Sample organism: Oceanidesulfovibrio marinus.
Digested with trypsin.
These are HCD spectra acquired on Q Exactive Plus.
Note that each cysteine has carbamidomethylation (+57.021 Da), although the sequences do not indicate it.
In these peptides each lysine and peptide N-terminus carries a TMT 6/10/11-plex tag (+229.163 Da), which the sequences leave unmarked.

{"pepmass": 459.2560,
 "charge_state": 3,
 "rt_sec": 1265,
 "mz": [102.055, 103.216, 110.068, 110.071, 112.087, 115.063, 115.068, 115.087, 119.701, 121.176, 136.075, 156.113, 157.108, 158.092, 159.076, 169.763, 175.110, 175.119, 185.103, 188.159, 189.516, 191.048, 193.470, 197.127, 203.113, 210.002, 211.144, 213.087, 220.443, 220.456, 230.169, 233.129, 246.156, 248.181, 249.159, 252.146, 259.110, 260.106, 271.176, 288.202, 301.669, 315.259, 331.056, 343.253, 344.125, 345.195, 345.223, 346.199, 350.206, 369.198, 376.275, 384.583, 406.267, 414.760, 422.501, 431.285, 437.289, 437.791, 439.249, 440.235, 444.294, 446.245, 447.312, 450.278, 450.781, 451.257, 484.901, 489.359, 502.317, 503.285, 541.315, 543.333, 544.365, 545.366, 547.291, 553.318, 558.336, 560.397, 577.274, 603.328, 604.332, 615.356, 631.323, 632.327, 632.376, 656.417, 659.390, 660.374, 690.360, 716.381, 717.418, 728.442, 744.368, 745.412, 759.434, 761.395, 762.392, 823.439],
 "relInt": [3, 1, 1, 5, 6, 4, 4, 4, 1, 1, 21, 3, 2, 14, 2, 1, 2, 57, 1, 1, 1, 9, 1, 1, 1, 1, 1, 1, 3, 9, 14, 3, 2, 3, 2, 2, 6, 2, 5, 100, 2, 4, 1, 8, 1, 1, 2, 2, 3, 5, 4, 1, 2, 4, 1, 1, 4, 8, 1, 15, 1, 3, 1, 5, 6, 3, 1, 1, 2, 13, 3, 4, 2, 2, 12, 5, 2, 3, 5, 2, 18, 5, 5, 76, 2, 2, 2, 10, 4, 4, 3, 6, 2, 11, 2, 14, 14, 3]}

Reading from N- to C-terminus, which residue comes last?
The residue is arginine (R).

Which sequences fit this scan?
TDTIYIAGHR (99%)

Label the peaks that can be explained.
| m/z | ion |
|---|---|
| 110.071 | imm H |
| 112.087 | imm R-NH3 |
| 136.075 | imm Y |
| 157.108 | y1-H2O |
| 158.092 | y1-NH3 |
| 175.119 | y1 |
| 185.103 | y3 2+ |
| 230.169 | intact tag |
| 369.198 | y3 |
| 440.235 | y4 |
| 446.245 | b2 |
| 547.291 | b3 |
| 553.318 | y5 |
| 632.376 | a4 |
| 660.374 | b4 |
| 716.381 | y6 |
| 823.439 | b5 |

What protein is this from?
GDP-L-fucose synthase (fcl, A0ABX6NF16), residues 4 to 13.